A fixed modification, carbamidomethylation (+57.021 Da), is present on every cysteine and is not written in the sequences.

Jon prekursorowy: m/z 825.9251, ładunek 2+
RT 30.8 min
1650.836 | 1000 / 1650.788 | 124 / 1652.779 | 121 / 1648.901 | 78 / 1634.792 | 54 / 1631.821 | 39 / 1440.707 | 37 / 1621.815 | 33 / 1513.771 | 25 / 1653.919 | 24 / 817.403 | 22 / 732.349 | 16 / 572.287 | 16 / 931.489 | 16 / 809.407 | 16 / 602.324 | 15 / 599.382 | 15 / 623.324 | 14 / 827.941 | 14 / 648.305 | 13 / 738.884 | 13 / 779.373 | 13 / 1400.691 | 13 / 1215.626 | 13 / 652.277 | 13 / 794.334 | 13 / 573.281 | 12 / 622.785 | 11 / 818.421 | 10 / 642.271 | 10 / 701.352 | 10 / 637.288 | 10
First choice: HLGQHFLTDENIAR
Confidence: 90%
Formula: C72H111N23O22; Precursor mass error: +5.0 ppm; Explained intensity: 61%; Cleavages seen: 6 of 13; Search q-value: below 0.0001; Observed mass: 1649.836 Da
Annotated peaks:
1650.836 | 1000 [precursor] / 1650.788 | 124 [?] / 1652.779 | 121 [?] / 1648.901 | 78 [?] / 1634.792 | 54 [?] / 1631.821 | 39 [?] / 1440.707 | 37 [?] / 1621.815 | 33 [?] / 1513.771 | 25 [y13] / 1653.919 | 24 [?] / 817.403 | 22 [precursor-NH3++] / 732.349 | 16 [?] / 572.287 | 16 [?] / 931.489 | 16 [y8] / 809.407 | 16 [?] / 602.324 | 15 [y5] / 599.382 | 15 [?] / 623.324 | 14 [?] / 827.941 | 14 [?] / 648.305 | 13 [?] / 738.884 | 13 [?] / 779.373 | 13 [?] / 1400.691 | 13 [y12] / 1215.626 | 13 [y10] / 652.277 | 13 [?] / 794.334 | 13 [?] / 573.281 | 12 [b5] / 622.785 | 11 [?] / 818.421 | 10 [?] / 642.271 | 10 [?] / 701.352 | 10 [?] / 637.288 | 10 [?]

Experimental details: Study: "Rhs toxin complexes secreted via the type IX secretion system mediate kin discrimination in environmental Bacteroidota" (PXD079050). Sample origin: Chryseobacterium nematophagum. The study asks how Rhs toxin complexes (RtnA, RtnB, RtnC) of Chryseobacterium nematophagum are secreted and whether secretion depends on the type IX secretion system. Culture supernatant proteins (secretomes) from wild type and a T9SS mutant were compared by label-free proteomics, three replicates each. Conditions of this sample: material: culture supernatant (secreted proteins); time: overnight culture; extract: TCA precipitation. Peptides were generated by digestion with trypsin. Instrument of acquisition: timsTOF HT.